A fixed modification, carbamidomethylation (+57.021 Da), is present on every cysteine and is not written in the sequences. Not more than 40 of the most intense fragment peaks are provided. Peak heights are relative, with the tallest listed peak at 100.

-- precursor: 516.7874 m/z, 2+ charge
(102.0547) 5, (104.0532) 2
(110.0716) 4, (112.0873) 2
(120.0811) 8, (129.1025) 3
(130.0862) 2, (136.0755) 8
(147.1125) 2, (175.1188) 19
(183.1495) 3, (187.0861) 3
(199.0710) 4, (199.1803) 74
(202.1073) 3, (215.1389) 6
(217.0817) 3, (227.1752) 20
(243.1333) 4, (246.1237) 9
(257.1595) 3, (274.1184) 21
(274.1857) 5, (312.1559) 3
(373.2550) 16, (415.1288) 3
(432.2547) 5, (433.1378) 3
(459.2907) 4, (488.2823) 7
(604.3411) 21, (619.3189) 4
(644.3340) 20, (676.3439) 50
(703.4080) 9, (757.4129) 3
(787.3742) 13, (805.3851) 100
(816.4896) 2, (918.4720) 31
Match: ESLVSQLTR
Est. probability: 95%
Chemical formula: C43H77N13O16; Calculated mass: 1031.5611 Da; Precursor mass error: -0.8 ppm; Explained intensity: 14%; Bonds covered: 5 of 8; Stretches of unproven order: E1-S2, S5-L7
Identified fragments:
* 102.0547 = a1
* 112.0873 = immonium R-NH3
* 175.1188 = y1
* 199.0710 = b2-H2O
* 217.0817 = b2
* 312.1559 = b3-H2O
* 604.3411 = y5
* 703.4080 = y6
* 757.4129 = b7
* 816.4896 = y7
Apparently also in the isolation window: ILEGMDVVR [z=2] - b2 227.1752, y2 274.1857, y3 373.2550, y4 488.2823, y5 619.3189, y6 676.3439, y7 805.3851, y8 918.4720

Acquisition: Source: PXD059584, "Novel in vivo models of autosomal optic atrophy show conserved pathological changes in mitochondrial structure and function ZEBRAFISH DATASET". The sample was sourced from Danio rerio. Experimental condition: material: larval heads. Digestion of the proteins employed trypsin. The data come from Q Exactive. Peaks come from MaxQuant's processed lists, in which most multiply charged fragments are given as 1+.